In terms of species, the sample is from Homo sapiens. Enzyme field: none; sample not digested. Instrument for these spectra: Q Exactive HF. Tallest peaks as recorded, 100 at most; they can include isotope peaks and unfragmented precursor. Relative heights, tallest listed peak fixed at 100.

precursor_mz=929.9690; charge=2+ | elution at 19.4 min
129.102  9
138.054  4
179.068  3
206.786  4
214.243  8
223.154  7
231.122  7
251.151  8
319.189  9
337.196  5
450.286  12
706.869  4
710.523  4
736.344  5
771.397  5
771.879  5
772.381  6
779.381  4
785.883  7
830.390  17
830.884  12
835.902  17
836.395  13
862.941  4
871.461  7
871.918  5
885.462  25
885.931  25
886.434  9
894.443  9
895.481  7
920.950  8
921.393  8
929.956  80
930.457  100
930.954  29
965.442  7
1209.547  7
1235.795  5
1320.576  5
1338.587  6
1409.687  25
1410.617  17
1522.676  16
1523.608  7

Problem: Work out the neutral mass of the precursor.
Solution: From (m/z − 1.00728) × 2 we get 1857.923 Da.

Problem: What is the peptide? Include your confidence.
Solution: AKHIAEEADRKYEEVA (0.99)

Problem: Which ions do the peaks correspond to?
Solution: 894.44 = y7 | 1209.55 = y10 | 1338.59 = y11 | 1409.69 = y12 | 1522.68 = y13 | 830.39 = y14(2+) | 337.20 = b3 | 450.29 = b4 | 779.38 = b7 | 965.44 = b9 | 706.87 = b12(2+) | 771.40 = b13(2+) | 835.90 = b14(2+) | 885.46 = b15(2+) | 1320.58 = y11-H2O | 885.93 = y15-NH3(2+) | 319.19 = b3-H2O | 920.95 = precursor-H2O(2+) | 929.96 = precursor(2+) | 223.15 = internal-HI-CO | 251.15 = internal-HI | 830.88 = y14(2+) iso1 | 836.40 = b14(2+) iso1 | 886.43 = y15-NH3(2+) iso1 | 930.46 = precursor(2+) iso1 | 930.95 = precursor(2+) iso2

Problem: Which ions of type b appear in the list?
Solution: b3, b4, b7, b9, b12, b13, b14 and b15.